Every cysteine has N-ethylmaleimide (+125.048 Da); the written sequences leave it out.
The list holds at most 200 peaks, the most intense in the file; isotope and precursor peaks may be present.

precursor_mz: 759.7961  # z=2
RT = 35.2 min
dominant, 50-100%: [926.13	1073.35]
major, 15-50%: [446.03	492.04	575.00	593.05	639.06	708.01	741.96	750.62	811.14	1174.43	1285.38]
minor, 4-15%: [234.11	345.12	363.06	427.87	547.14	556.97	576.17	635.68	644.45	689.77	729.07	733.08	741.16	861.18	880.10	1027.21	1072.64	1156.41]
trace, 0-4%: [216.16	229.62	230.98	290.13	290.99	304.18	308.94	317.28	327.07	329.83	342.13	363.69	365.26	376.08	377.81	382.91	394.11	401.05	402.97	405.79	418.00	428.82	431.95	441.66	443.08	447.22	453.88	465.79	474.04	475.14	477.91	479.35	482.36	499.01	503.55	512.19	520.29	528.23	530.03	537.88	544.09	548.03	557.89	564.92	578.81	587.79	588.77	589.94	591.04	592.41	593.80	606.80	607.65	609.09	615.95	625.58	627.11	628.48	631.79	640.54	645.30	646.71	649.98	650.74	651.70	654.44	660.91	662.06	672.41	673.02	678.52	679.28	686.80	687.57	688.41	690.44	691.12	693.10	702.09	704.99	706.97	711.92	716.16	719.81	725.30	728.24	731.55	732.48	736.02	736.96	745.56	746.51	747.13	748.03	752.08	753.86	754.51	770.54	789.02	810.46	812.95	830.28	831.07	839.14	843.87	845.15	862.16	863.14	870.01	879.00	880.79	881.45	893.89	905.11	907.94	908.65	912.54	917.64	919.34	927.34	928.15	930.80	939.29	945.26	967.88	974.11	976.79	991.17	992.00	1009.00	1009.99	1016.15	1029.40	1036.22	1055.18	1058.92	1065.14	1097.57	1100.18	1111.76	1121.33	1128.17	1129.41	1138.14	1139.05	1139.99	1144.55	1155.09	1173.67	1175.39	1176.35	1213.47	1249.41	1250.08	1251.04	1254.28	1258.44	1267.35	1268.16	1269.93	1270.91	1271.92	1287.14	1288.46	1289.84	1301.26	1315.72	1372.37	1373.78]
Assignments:
234.11,y2
327.07,b3-H2O
345.12,b3 or y3-H2O
363.06,y3
427.87,b4-H2O
446.03,b4
447.22,b4 iso1
474.04,y4-H2O
475.14,y4-H2O iso1
492.04,y4
575.00,b5-H2O
587.79,y10²⁺
593.05,b5
635.68,y11-H2O²⁺
639.06,y5
644.45,y11²⁺
691.12,b6-NH3
702.09,y12²⁺
708.01,b6
750.62,parent-H2O²⁺
811.14,y7
863.14,b8-NH3
880.10,b8
926.13,y8
1027.21,b9
1055.18,y9-H2O
1073.35,y9
1156.41,b10 or y10-H2O
1174.43,y10
1175.39,y10 iso1
1267.35,b11-H2O
1268.16,b11-NH3
1285.38,b11
1288.46,y11
1372.37,b12
Candidates:
1) DDNTFDGDFEESK	99%
Modifications: none; Molecular formula: C63H87N15O29; Calculated mass: 1517.5794 Da; Bonds covered: 11 of 12; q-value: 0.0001; Observed mass: 1517.578 Da; Order not shown by the fragments: G7-D8

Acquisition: Proteolysis was carried out with trypsin. The spectra come from Orbitrap Fusion Lumos, and fragmentation was by CID. Low-resolution MS/MS; allow 0.5 m/z on fragment masses.